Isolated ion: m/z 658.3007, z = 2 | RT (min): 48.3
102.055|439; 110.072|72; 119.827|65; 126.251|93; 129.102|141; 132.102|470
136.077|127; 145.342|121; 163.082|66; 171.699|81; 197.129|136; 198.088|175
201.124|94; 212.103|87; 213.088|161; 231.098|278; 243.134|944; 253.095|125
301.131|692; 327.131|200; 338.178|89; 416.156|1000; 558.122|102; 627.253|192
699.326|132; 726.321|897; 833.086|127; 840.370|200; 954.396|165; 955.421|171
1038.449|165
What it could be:
#1 YHDPNVNGGTEL | very high, 99%
Modified residues: none
Calculated monoisotopic mass: 1314.5840 Da
Precursor mass error: +2.1 ppm
Intensity explained: 77%
Bond coverage: 7 of 11
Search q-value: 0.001
Protein: Nuclear pore complex protein Nup107 (NUP107, P57740)
Position in protein: 384-395
Observed mass: 1314.587 Da
Order not shown by the fragments: Y1-H2, P4-N5, T10-E11
Assigned peaks: {"102.06": "Imm-E", "110.07": "Imm-H", "132.10": "y_1", "136.08": "Imm-Y", "212.10": "PN internal", "213.09": "DP internal", "231.10": "TE internal", "243.13": "y_2-H2O", "253.10": "HD internal", "301.13": "b_2", "327.13": "DPN internal", "416.16": "b_3", "627.25": "b_5", "726.32": "b_6", "840.37": "b_7", "954.40": "b_9"}

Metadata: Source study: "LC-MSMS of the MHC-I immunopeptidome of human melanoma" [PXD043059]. The sample was obtained from Homo sapiens. The sample: extract: MHC class I immunoprecipitated peptides. The peptides under study were measured in the absence of a protease digestion step. Instrument = orbitrap.